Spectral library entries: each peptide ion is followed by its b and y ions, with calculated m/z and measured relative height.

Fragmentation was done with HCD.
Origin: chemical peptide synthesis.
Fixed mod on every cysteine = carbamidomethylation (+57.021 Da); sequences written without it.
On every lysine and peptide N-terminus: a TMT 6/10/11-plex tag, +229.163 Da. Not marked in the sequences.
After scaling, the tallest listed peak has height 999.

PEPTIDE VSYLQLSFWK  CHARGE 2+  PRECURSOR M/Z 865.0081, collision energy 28
329.239|999 (b1)
376.276|719 (y1)
416.271|350 (b2)
562.355|549 (y2)
579.334|460 (b3)
692.418|729 (b4)
709.423|400 (y3)
796.456|829 (y4)
820.477|709 (b5)
909.540|529 (y5)
933.561|649 (b6)
1020.593|370 (b7)
1037.598|480 (y6)
1150.682|470 (y7)
1167.661|220 (b8)
1313.745|250 (y8)
1353.740|240 (b9)
1400.778|609 (y9)

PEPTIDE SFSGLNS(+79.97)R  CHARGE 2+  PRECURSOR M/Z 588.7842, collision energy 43
175.119|749 (y1)
317.202|470 (b1)
464.271|280 (b2)
551.303|340 (b3)
608.324|999 (b4)
721.408|210 (b5)
835.451|120 (b6)

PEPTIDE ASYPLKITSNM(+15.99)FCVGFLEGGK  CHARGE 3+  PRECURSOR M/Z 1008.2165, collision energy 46
301.207|659 (b1)
376.276|370 (y1)
388.239|999 (b2)
433.297|260 (y2)
490.319|819 (y3)
551.303|869 (b3)
559.852|539 (b6^2)
616.394|180 (b7^2)
619.361|450 (y4)
648.355|150 (b4)
666.918|150 (b8^2)
710.434|90 (b9^2)
732.445|380 (y5)
761.440|270 (b5)
767.456|330 (b10^2)
879.514|120 (y6)
936.535|360 (y7)
1035.604|120 (y8)
1118.697|200 (b6)

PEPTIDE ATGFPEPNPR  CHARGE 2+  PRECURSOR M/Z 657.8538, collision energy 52
175.119|612 (y1)
272.172|462 (y2)
301.207|526 (b1)
386.215|43 (y3)
402.255|398 (b2)
459.276|999 (b3)
483.267|526 (y4)
606.345|687 (b4)
703.398|32 (b5)
709.363|43 (y6)
832.440|64 (b6)

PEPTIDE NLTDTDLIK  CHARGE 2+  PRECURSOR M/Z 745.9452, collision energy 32
344.213|679 (b1)
376.276|989 (y1)
457.297|420 (b2)
489.360|310 (y2)
558.345|210 (b3)
602.444|819 (y3)
673.372|819 (b4)
717.471|140 (y4)
774.419|90 (b5)
818.518|609 (y5)
889.446|999 (b6)
933.545|210 (y6)
1002.531|440 (b7)
1034.593|340 (y7)
1115.615|320 (b8)
1147.677|190 (y8)

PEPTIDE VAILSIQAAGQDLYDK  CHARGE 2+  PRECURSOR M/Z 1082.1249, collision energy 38
329.239|500 (b1)
376.276|929 (y1)
400.276|999 (b2)
491.303|220 (y2)
513.360|809 (b3)
626.444|450 (b4)
654.366|190 (y3)
713.476|450 (b5)
767.450|290 (y4)
826.560|100 (b6)
882.477|90 (y5)
954.619|160 (b7)
1010.536|30 (y6)
1025.656|90 (b8)
1067.557|130 (y7)
1096.693|40 (b9)
1138.594|100 (y8)
1153.714|10 (b10)
1209.631|80 (y9)
1337.690|40 (y10)
1396.800|20 (b12)
1450.774|10 (y11)
1537.806|20 (y12)

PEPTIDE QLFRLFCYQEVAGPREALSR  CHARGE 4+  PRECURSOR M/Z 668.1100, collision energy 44
120.081|999 (imm(F))
175.119|689 (y1)
262.151|140 (y2)
358.229|549 (b1)
375.235|80 (y3)
387.745|170 (b4^2)
414.738|60 (y7^2)
443.249|60 (y8^2)
446.272|390 (y4)
471.313|619 (b2)
478.767|60 (y9^2)
517.821|190 (b6^2)
528.301|270 (y10^2)
575.315|280 (y5)
592.823|110 (y11^2)
597.836|330 (b7^2)
618.381|210 (b3)
656.852|100 (y12^2)
679.368|220 (b8^2)
738.384|160 (y13^2)
742.056|50 (b16^3)
743.397|400 (b9^2)
807.919|390 (b10^2)
818.399|170 (y14^2)
857.453|100 (b11^2)
891.933|70 (y15^2)
921.482|50 (b13^2)
948.475|150 (y16^2)
1112.580|70 (b16^2)
1148.099|50 (b17^2)

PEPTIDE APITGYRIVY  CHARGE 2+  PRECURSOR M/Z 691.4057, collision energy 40
182.081|70 (y1)
281.150|50 (y2)
301.207|999 (b1)
398.260|100 (b2)
494.793|420 (b7^2)
511.344|250 (b3)
550.335|70 (y4)
551.335|100 (b8^2)
600.869|40 (b9^2)
612.392|210 (b4)
669.413|380 (b5)
713.398|30 (y5)
770.420|100 (y6)
832.477|110 (b6)
871.467|150 (y7)
984.551|60 (y8)
1081.604|539 (y9)

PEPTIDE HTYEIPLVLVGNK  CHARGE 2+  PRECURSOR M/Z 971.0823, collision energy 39
367.229|490 (b1)
376.276|410 (y1)
468.277|240 (b2)
490.319|160 (y2)
547.340|569 (y3)
631.340|200 (b3)
646.409|270 (y4)
759.493|230 (y5)
760.383|999 (b4)
858.561|110 (y6)
873.467|490 (b5)
970.520|80 (b6)
1068.698|619 (y8)
1083.604|120 (b7)
1181.782|120 (y9)
1182.672|90 (b8)
1295.756|60 (b9)
1310.824|50 (y10)
1394.824|40 (b10)
1473.888|40 (y11)